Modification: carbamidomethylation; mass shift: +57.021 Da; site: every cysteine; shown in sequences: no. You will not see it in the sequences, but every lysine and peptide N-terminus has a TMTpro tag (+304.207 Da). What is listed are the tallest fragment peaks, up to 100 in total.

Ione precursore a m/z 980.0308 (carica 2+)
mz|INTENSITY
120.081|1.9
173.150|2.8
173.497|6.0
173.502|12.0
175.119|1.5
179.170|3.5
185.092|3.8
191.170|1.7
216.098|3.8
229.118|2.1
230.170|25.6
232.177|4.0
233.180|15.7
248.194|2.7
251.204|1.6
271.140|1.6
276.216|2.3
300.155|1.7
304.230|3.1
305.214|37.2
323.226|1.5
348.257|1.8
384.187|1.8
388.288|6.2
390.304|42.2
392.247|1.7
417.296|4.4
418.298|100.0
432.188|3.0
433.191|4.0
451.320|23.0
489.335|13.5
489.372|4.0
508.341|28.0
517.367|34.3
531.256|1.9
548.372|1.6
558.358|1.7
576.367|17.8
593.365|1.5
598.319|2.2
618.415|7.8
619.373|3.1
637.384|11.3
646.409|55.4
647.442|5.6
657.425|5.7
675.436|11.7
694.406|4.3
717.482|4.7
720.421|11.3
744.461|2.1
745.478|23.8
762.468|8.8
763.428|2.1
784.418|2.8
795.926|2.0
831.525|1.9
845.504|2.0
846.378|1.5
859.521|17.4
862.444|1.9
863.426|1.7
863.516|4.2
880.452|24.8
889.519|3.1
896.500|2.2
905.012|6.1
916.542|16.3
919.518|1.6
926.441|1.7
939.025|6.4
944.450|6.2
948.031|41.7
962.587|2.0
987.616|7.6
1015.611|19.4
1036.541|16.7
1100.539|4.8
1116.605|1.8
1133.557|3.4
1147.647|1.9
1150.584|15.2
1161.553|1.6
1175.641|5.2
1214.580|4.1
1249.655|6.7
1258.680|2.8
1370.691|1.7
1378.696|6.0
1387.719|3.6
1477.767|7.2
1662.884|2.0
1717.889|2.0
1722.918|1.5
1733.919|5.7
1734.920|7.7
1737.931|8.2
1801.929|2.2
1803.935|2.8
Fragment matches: [(451.320, "y1"), (508.341, "y2"), (637.384, "y3"), (784.418, "y4"), (944.450, "y5"), (1100.539, "y7"), (1214.580, "y8"), (418.298, "b1"), (517.367, "b2"), (646.409, "b3"), (745.478, "b4"), (859.521, "b5"), (916.542, "b6"), (1015.611, "b7"), (1175.641, "b8"), (619.373, "y3-18"), (720.421, "y4-64"), (880.452, "y5-64"), (926.441, "y5-18"), (1036.541, "y7-64"), (1150.584, "y8-64"), (1249.655, "y9-64"), (1378.696, "y10-64"), (1477.767, "y11-64"), (1258.680, "b9-64"), (1387.719, "b10-64"), (390.304, "a1"), (489.372, "a2"), (618.415, "a3"), (717.482, "a4"), (831.525, "a5"), (987.616, "a7"), (1147.647, "a8"), (948.031, "precursor-64^2+"), (229.118, "internal VE"), (271.140, "internal VNG"), (305.214, "whole tag")]
Ranking:
1. IVEVNGVCM(+15.99)EGK 0.99
Molecular formula: C71[13C]14H145N17[15N]4O26S2 | Calculated monoisotopic mass: 1958.0462 Da | Share of listed intensity explained: 69% | Protein: Na(+)/H(+) exchange regulatory cofactor NHE-RF1 (Nherf1, Q9JJ19) | Organism: Rattus norvegicus | Observed mass: 1958.047 Da | Stretches of unproven order: none

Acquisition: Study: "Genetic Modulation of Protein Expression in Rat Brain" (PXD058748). This sample is of Rattus norvegicus origin. Sample conditions: material: whole brain. Proteolysis: trypsin. Spectra were acquired by HCD fragmentation; the instrument was Orbitrap Fusion.